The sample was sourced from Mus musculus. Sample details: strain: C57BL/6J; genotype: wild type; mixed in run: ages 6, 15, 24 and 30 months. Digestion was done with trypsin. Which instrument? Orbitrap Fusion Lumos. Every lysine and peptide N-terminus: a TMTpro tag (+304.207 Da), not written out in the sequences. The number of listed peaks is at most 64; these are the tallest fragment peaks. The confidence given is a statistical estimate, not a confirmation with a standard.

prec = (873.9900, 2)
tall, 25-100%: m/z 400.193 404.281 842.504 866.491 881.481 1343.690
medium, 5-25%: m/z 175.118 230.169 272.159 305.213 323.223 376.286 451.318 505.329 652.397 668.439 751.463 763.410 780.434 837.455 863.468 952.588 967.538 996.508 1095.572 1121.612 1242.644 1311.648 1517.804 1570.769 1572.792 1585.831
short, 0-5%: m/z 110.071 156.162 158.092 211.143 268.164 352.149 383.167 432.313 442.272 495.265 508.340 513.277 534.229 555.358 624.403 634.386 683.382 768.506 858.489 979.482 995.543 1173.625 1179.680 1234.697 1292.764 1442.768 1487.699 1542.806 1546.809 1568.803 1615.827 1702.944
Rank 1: VTFVDTPGIIE[Dehydrated]NR, fairly high
PTMs: dehydration on E11 | Chemical formula: C73[13C]7H128N18[15N]2O23 | Error: +1.0 ppm | Share of listed intensity explained: 67% | Source protein: Sarcalumenin (Srl, Q7TQ48) | Location: 185-197 | Organism: Mus musculus | Order taken from the database: E11-N12
Fragment annotation: y1 at 175.118; y3 at 400.193; y4 at 513.277; y6 at 683.382; y7 at 780.434; y8 at 881.481; y9 at 996.508; y10 at 1095.572; y11 at 1242.644; y12 at 1343.690; b1 at 404.281; b2 at 505.329; b3 at 652.397; b4 at 751.463; b5 at 866.491; b6 at 967.538; b8 at 1121.612; b9 at 1234.697; y1-NH3 at 158.092; y3-NH3 at 383.167; y4-H2O at 495.265; y7-NH3 at 763.410; y8-H2O at 863.468; y9-NH3 at 979.482; b3-H2O at 634.386; a1 at 376.286; a3 at 624.403; int(PGI) at 268.164; cleaved tag at 305.213